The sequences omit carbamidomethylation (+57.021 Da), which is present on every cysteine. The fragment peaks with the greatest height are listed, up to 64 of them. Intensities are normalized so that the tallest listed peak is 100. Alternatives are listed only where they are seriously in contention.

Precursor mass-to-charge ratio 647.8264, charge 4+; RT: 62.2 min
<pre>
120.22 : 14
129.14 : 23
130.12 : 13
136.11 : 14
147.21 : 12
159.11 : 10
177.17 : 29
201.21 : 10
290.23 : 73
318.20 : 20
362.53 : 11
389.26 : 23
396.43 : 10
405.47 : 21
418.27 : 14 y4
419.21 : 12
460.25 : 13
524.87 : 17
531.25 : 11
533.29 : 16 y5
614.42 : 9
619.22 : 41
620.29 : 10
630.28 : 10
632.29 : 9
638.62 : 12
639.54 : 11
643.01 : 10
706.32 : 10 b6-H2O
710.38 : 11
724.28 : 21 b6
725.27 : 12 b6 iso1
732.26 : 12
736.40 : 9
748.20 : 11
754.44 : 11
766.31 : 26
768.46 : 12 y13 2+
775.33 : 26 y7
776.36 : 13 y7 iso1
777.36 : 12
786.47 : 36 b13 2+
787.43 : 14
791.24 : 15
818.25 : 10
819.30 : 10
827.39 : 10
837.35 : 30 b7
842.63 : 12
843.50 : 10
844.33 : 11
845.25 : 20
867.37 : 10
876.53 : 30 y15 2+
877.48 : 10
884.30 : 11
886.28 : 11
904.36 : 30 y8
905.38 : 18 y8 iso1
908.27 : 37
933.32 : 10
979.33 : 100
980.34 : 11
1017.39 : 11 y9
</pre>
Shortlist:
1. HKLESEISEM(+15.99)KQDIEELDSALK (confidence 0.90)
Monoisotopic mass: 2587.2687 Da
Error: +3.0 ppm
Intensity explained: 25%
Backbone bonds with an ion: 8 of 21
Measured neutral mass: 2587.276 Da

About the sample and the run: Sample species: Exaiptasia diaphana. The sample: material: host tissue fraction (symbionts removed). Digested with trypsin. Run on Orbitrap Fusion Lumos, fragmented with HCD. Fragment masses are of low resolution, good to about 0.5 m/z.